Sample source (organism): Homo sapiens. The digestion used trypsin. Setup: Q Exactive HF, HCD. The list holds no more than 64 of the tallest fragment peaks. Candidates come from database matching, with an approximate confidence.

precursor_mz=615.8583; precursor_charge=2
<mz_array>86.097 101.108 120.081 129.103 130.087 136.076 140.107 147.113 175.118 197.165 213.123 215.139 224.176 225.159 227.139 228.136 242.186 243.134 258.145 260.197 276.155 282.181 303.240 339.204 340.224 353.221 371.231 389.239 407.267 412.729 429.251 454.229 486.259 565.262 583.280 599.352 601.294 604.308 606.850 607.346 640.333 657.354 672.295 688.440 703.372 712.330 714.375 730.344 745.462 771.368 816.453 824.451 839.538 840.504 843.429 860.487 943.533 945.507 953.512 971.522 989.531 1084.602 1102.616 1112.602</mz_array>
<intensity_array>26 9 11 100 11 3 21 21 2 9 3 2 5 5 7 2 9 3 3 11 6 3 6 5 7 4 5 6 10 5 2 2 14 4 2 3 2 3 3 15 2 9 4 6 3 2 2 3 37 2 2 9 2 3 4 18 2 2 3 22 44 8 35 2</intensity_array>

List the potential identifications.
1. KLEDGPK[+56.0262]FLK - 0.90

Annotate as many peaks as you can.
86.097 → Imm-L/I
101.108 → a1
120.081 → Imm-F
129.103 → y1-18
130.087 → y1-17
147.113 → y1
215.139 → internal-LE-28
224.176 → b2-18
225.159 → b2-17
242.186 → b2
243.134 → internal-LE
260.197 → y2
282.181 → internal-PK[+56.0262]
339.204 → internal-GPK[+56.0262]
353.221 → b3-18
371.231 → b3
407.267 → y3
412.729 → b7^2+
429.251 → internal-PK[+56.0262]F
454.229 → internal-DGPK[+56.0262]
486.259 → b4
606.850 → precursor-18^2+
607.346 → precursor-17^2+
640.333 → b6
688.440 → y5
745.462 → y6
824.451 → b7
860.487 → y7
943.533 → a8
953.512 → b8-18
971.522 → b8
989.531 → y8
1084.602 → b9
1102.616 → y9

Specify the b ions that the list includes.
b2, b3, b4, b6, b7, b8 and b9.